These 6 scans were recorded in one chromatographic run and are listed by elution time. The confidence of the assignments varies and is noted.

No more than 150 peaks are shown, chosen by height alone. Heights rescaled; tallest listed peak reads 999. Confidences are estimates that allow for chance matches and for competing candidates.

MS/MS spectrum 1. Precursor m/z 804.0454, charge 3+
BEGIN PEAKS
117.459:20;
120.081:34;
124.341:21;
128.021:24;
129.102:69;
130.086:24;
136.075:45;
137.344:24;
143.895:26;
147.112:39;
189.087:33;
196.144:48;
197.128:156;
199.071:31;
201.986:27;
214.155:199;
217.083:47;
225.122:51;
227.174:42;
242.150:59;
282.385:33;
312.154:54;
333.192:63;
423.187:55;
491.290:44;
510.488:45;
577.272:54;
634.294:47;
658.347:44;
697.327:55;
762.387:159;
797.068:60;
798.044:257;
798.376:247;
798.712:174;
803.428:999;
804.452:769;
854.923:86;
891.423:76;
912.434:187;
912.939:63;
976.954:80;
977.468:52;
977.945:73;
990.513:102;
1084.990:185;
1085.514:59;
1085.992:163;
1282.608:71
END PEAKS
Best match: QLSEEN(+0.98)ANLQEYVEKETQEK - medium or QLSEENAN(+0.98)LQEYVEKETQEK - very low
Protein match: Microtubule-associated tumor suppressor candidate 2 (MTUS2, Q5JR59) | Organism: Homo sapiens
Assignments (first sequence):
ion	m/z
y1-H2O	129.102
y1-NH3	130.086
imm(Y)	136.075
y1	147.112
internal SE-CO	189.087
internal SE-H2O	199.071
a2	214.155
internal SE	217.083
b2-NH3	225.122
b2	242.150
b3-NH3	312.154
y5	634.294
y11-NH3²⁺	697.327
y6	762.387
precursor-H2O³⁺	798.044
precursor-H2O³⁺+i	798.376
precursor-H2O³⁺+2i	798.712
y14²⁺	854.923
y7	891.423
y15²⁺	912.434
y15²⁺+i	912.939
y16²⁺	976.954
y8	990.513
y18²⁺	1084.990
y10	1282.608

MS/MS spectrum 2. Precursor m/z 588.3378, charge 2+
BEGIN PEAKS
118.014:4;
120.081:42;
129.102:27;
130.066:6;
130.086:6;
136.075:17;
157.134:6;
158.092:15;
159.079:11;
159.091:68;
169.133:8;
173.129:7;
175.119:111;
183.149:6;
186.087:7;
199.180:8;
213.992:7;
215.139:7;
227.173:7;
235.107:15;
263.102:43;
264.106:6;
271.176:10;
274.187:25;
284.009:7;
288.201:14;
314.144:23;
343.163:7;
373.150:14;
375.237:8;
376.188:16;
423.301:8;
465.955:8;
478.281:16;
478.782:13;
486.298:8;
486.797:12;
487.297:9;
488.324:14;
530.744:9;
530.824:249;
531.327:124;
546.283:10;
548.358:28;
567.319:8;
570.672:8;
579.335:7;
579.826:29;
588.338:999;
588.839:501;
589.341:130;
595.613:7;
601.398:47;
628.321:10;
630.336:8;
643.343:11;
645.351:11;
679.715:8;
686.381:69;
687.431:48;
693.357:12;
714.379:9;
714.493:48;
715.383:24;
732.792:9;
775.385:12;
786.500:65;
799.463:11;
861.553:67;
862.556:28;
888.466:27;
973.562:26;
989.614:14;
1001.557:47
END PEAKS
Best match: NAQFIIISLR isolated at M+1 - medium or N(+0.98)AQFIIISLR - very low
Protein match: Structural maintenance of chromosomes protein 4 (SMC4, Q9NTJ3) | Organism: Homo sapiens
Assignments (first sequence):
ion	m/z
imm(F)	120.081
a2	158.092
y1	175.119
b2	186.087
internal II-CO	199.180
internal II	227.173
y2-NH3	271.176
y2	288.201
b3	314.144
y3	375.237
y8-H2O²⁺	486.298
y8-NH3²⁺	486.797
y8-NH3²⁺+i	487.297
y4	488.324
y9²⁺	530.824
y9²⁺+i	531.327
precursor-NH3²⁺	579.335
y5	601.398
y6	714.493
y7	861.553
y7+i	862.556
y8	989.614

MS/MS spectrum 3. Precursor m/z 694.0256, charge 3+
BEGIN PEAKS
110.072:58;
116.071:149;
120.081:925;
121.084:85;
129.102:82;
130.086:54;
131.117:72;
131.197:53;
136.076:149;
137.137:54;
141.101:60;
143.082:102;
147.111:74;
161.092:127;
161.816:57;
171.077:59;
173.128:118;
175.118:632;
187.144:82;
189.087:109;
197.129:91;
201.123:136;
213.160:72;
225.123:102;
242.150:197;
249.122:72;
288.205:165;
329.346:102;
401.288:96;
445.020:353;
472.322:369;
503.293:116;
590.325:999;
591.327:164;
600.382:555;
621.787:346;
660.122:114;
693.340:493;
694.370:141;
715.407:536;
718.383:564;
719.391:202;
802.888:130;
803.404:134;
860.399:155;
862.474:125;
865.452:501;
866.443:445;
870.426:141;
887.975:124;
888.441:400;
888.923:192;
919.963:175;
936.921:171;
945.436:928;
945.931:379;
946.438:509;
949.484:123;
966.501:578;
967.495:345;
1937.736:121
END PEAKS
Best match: LSLQDQVDTLTFQSQSLR isolated at M+1 - low or LSLQDQ(+0.98)VDTLTFQSQSLR - very low or LSLQ(+0.98)DQVDTLTFQSQSLR - very low
Protein match: Microtubule-associated tumor suppressor candidate 2 (MTUS2, Q5JR59) | Organism: Homo sapiens
Assignments (first sequence):
ion	m/z
imm(F)	120.081
imm(F)+i	121.084
a2	173.128
y1	175.118
b2	201.123
y2	288.205
y4	503.293
y5	590.325
y5+i	591.327
y6	718.383
y6+i	719.391
y7	865.452
y8	966.501

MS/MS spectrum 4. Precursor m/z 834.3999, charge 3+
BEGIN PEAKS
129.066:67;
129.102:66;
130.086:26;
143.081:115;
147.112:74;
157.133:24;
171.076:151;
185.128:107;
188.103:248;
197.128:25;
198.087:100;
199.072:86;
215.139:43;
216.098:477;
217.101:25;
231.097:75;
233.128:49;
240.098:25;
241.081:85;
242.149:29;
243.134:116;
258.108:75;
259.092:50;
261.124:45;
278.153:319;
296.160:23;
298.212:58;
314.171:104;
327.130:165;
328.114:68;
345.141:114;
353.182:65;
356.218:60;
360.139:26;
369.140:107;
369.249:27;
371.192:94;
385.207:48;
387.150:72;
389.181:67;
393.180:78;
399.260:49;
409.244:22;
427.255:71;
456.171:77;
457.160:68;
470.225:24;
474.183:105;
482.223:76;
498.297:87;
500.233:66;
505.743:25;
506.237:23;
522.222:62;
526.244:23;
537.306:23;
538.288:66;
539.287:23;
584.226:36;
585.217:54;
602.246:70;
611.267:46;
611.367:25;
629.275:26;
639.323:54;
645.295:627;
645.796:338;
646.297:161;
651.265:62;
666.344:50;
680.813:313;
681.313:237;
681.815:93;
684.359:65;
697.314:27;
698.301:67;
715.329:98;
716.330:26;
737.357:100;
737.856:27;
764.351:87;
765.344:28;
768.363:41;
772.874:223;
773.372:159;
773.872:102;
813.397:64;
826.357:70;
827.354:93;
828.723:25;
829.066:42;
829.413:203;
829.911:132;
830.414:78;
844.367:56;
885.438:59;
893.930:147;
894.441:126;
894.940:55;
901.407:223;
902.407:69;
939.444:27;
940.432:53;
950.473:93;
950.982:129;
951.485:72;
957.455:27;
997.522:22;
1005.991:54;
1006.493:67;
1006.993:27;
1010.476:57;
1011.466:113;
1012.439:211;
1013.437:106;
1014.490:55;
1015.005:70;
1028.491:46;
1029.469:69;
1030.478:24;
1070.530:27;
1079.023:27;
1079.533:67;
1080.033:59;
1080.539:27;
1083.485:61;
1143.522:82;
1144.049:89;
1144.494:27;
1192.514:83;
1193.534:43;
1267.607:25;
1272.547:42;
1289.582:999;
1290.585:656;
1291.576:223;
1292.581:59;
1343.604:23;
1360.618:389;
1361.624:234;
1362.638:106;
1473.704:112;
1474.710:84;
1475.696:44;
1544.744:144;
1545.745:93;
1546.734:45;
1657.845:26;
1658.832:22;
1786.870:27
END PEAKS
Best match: NTEEQLEIALAPYQHLEEDMK - high
Chemical formula: C108H169N27O39S | Cleavages seen: 18 of 20 | Protein match: Microtubule-associated tumor suppressor candidate 2 (MTUS2, Q5JR59) | Organism: Homo sapiens
Assignments:
ion	m/z
y1-H2O	129.102
y1-NH3	130.086
y1	147.112
internal IA-CO	157.133
internal IA	185.128
a2	188.103
b2-H2O	198.087
b2-NH3	199.072
internal LE-CO	215.139
b2	216.098
b2+i	217.101
internal TE	231.097
internal EQ-H2O	240.098
internal EE-H2O	241.081
internal QL	242.149
internal LE	243.134
internal EQ	258.108
internal EE	259.092
y2-NH3	261.124
y2	278.153
internal EIA-H2O	296.160
internal IAL	298.212
internal EIA	314.171
b3-H2O	327.130
b3-NH3	328.114
b3	345.141
internal EQL-H2O	353.182
internal LEI	356.218
internal TEE	360.139
internal EEQ-H2O	369.140
internal IALA	369.249
internal EQL	371.192
internal EEQ	387.150
internal PYQ	389.181
y3	393.180
internal LEIA	427.255
b4-H2O	456.171
b4-NH3	457.160
b4	474.183
internal EEQL	500.233
y8-H2O²⁺	506.237
y4	522.222
internal PYQH	526.244
b5-H2O	584.226
b5-NH3	585.217
b5	602.246
internal PYQHL	639.323
y10²⁺	645.295
y10²⁺+i	645.796
y10²⁺+2i	646.297
y5	651.265
y11²⁺	680.813
y11²⁺+i	681.313
y11²⁺+2i	681.815
b6-H2O	697.314
b6-NH3	698.301
b6	715.329
b6+i	716.330
y12²⁺	737.357
y12²⁺+i	737.856
y6	764.351
internal PYQHLE	768.363
y13²⁺	772.874
y13²⁺+i	773.372
y13²⁺+2i	773.872
b7-H2O	826.357
y14²⁺	829.413
y14²⁺+i	829.911
y14²⁺+2i	830.414
b7	844.367
y15²⁺	893.930
y7	901.407
y7+i	902.407
b8-H2O	939.444
b8-NH3	940.432
y16²⁺	950.473
y16²⁺+i	950.982
y16²⁺+2i	951.485
b8	957.455
y17-NH3²⁺	1005.991
y17-NH3²⁺+i	1006.493
y17-NH3²⁺+2i	1006.993
b9-H2O	1010.476
b9-NH3	1011.466
y8-NH3	1012.439
y8-NH3+i	1013.437
b9	1028.491
y8	1029.469
y8+i	1030.478
y18²⁺	1079.023
y18²⁺+i	1079.533
y18²⁺+2i	1080.033
y18²⁺+3i	1080.539
y10-NH3	1272.547
y10	1289.582
y10+i	1290.585
y11-NH3	1343.604
y11	1360.618
y11+i	1361.624
y11+2i	1362.638
y12	1473.704
y12+i	1474.710
y13	1544.744
y13+i	1545.745
y15	1786.870

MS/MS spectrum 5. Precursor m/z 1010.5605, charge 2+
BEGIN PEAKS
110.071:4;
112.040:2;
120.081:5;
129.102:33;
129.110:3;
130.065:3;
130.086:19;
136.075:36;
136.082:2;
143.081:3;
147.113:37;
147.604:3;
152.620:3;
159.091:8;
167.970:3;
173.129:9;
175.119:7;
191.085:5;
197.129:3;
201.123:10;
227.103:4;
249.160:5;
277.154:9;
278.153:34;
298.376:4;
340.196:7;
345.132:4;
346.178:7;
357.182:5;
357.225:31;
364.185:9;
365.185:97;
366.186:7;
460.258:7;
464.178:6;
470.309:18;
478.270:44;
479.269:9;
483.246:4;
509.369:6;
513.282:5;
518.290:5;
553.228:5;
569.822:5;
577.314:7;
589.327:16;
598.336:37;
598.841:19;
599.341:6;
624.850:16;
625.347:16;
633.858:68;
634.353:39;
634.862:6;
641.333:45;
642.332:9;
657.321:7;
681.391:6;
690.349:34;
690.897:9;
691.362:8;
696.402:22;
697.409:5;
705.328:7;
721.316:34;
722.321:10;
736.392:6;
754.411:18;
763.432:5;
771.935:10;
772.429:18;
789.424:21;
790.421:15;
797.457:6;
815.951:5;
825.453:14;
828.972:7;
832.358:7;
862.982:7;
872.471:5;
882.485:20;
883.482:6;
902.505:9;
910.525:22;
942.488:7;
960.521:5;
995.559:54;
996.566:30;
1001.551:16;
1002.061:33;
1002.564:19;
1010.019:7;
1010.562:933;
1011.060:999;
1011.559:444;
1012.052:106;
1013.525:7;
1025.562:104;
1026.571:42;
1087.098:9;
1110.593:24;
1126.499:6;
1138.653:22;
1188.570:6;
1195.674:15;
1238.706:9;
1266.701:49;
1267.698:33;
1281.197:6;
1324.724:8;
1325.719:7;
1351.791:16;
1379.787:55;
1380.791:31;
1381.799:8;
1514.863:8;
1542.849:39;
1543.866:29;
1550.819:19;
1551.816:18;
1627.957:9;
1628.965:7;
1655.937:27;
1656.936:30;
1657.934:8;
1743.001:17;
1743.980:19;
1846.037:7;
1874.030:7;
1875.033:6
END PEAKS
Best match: SIRLPETIDLGALYLSMK - high
Chemical formula: C91H154N22O27S | Cleavages seen: 15 of 17 | Protein match: Pleckstrin (PLEK, P08567) | Organism: Homo sapiens
Assignments:
ion	m/z
y1-H2O	129.102
y1-NH3	130.086
imm(Y)	136.075
y1	147.113
a2	173.129
b2	201.123
internal PE	227.103
internal LY-CO	249.160
internal LY	277.154
y2	278.153
b3-NH3	340.196
internal YLS-H2O	346.178
b3	357.225
internal YLS	364.185
y3	365.185
y3+i	366.186
y4-H2O	460.258
b4	470.309
y4	478.270
y4+i	479.269
b9²⁺	513.282
b10²⁺	569.822
b11-H2O²⁺	589.327
b11²⁺	598.336
b11²⁺+i	598.841
b11²⁺+2i	599.341
b12-H2O²⁺	624.850
b12-NH3²⁺	625.347
b12²⁺	633.858
y5	641.333
y5+i	642.332
b13-H2O²⁺	681.391
b6	696.402
b6+i	697.409
y6-H2O	736.392
y6	754.411
b14-NH3²⁺	763.432
b14²⁺	771.935
b7	797.457
y7	825.453
b16-H2O²⁺	862.982
y8	882.485
y8+i	883.482
b8	910.525
y9	995.559
y9+i	996.566
precursor-H2O²⁺	1001.551
precursor-NH3²⁺	1002.061
precursor-NH3²⁺+i	1002.564
precursor²⁺	1010.562
precursor²⁺+i	1011.060
precursor²⁺+2i	1011.559
precursor²⁺+3i	1012.052
b9	1025.562
b9+i	1026.571
y10	1110.593
b10	1138.653
b11	1195.674
a12	1238.706
b12	1266.701
b12+i	1267.698
y12	1324.724
y12+i	1325.719
a13	1351.791
b13	1379.787
b13+i	1380.791
b13+2i	1381.799
a14	1514.863
b14	1542.849
b14+i	1543.866
y14	1550.819
y14+i	1551.816
b15	1655.937
b15+i	1656.936
b15+2i	1657.934
b16	1743.001
b17	1874.030
b17+i	1875.033

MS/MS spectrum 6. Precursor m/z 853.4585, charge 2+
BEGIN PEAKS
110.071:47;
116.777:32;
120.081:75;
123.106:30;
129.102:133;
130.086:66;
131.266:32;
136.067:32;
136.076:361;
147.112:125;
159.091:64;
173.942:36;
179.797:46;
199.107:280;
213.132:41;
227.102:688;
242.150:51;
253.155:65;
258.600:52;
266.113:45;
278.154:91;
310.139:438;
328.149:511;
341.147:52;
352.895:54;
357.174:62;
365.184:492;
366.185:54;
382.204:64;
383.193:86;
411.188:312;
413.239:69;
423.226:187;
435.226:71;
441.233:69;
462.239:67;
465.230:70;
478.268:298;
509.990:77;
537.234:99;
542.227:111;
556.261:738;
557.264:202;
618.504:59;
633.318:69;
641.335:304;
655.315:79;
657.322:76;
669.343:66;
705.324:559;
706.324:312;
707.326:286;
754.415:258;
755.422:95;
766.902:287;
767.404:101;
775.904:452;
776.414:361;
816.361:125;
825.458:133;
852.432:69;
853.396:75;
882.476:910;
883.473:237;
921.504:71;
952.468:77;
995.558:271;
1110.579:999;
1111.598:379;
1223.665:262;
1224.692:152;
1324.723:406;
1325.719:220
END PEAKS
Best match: (+42.01)-LPETIDLGALYLSMK - high
Chemical formula: C78H128N16O24S | Cleavages seen: 14 of 14 | Protein match: Pleckstrin (PLEK, P08567) | Organism: Homo sapiens
Assignments:
ion	m/z
y1-H2O	129.102
y1-NH3	130.086
imm(Y)	136.076
y1	147.112
internal PE-CO	199.107
internal PE	227.102
internal LGA	242.150
b2	253.155
y2	278.154
internal PET-H2O	310.139
internal PET	328.149
internal DLGA	357.174
y3	365.184
y3+i	366.185
b3	382.204
internal PETI	441.233
b4-H2O	465.230
y4	478.268
internal PETID	556.261
internal PETID+i	557.264
y5	641.335
internal PETIDL	669.343
y6	754.415
y6+i	755.422
y14-H2O²⁺	766.902
y14-H2O²⁺+i	767.404
y14²⁺	775.904
y7	825.458
y8	882.476
y8+i	883.473
y9	995.558
y10	1110.579
y11	1223.665
y12	1324.723
y12+i	1325.719

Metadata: The specimen is from Homo sapiens. Enzyme: trypsin. Spectra were acquired by HCD fragmentation.